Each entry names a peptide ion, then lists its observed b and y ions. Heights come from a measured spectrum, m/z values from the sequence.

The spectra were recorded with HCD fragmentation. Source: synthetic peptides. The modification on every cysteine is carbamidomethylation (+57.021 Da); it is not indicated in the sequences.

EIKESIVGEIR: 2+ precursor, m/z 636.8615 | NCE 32
175.119: 140 y1
243.134: 50 b2
288.203: 310 y2
371.229: 30 b3
417.246: 20 y3
474.267: 290 y4
500.271: 90 b4
515.798: 669 y9^2+
572.340: 90 y10^2+
573.336: 420 y5
587.304: 30 b5
686.420: 210 y6
773.452: 949 y7
902.494: 999 y8
985.520: 10 b9
1030.589: 360 y9

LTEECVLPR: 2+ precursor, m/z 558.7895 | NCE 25
175.119: 50 y1
215.139: 569 b2
272.172: 879 y2
322.681: 60 y5^2+
344.182: 60 b3
385.256: 519 y3
387.202: 40 y6^2+
451.724: 150 y7^2+
473.224: 100 b4
484.324: 250 y4
502.247: 290 y8^2+
633.255: 50 b5
644.355: 509 y5
732.323: 110 b6
773.397: 539 y6
845.407: 70 b7
902.440: 999 y7
1003.488: 280 y8

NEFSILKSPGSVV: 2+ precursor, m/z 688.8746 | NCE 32
118.086: 100 y1
217.155: 170 y2
244.093: 999 b2
391.161: 500 b3
458.261: 549 y5
478.193: 160 b4
545.293: 300 y6
591.277: 50 b5
673.388: 350 y7
704.361: 70 b6
786.472: 450 y8
899.556: 170 y9
919.488: 140 b8
986.588: 280 y10
1073.563: 50 b10
1133.656: 170 y11
1160.595: 100 b11